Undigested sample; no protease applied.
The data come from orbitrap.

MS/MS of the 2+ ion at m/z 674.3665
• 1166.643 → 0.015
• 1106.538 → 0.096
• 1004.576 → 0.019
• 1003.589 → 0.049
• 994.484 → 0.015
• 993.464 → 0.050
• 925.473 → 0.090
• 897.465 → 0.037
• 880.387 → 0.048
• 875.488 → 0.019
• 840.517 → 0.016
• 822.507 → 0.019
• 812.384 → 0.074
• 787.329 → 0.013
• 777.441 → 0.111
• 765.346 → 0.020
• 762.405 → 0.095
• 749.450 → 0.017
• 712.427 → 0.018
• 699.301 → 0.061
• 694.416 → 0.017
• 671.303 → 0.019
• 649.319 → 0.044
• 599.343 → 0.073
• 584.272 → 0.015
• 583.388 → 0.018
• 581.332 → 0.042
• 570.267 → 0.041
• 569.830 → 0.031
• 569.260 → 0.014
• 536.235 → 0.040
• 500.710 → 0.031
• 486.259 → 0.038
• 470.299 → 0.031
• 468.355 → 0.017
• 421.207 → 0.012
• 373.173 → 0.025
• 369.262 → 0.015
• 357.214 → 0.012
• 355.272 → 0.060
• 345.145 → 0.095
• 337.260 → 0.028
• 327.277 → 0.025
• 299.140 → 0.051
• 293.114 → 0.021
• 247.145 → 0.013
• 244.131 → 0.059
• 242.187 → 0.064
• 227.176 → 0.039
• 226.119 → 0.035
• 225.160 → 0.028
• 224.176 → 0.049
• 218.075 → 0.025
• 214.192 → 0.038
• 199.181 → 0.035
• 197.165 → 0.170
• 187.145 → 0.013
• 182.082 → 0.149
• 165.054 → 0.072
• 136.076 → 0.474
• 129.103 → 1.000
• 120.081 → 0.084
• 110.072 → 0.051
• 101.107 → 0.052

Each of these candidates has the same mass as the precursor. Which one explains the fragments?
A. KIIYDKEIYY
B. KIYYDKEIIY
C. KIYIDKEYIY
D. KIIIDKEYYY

Best fit: D

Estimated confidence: confident
Peak identities: a1 = 101.107; Imm-Y = 136.076; y1 = 182.082; a2 = 214.192; b2-H2O = 224.176; b2-NH3 = 225.160; b2 = 242.187; a3 = 327.277; b3-H2O = 337.260; y2 = 345.145; b3 = 355.272; int IDK = 357.214; int DKE = 373.173; int KEY = 421.207; b4 = 468.355; int IIDK = 470.299; int IDKE = 486.259; int DKEY = 536.235; b5 = 583.388; int KEYY = 584.272; y5 = 765.346; b7-H2O = 822.507; b7 = 840.517; y6 = 880.387; y7 = 993.464; b8 = 1003.589; y8 = 1106.538; b9 = 1166.643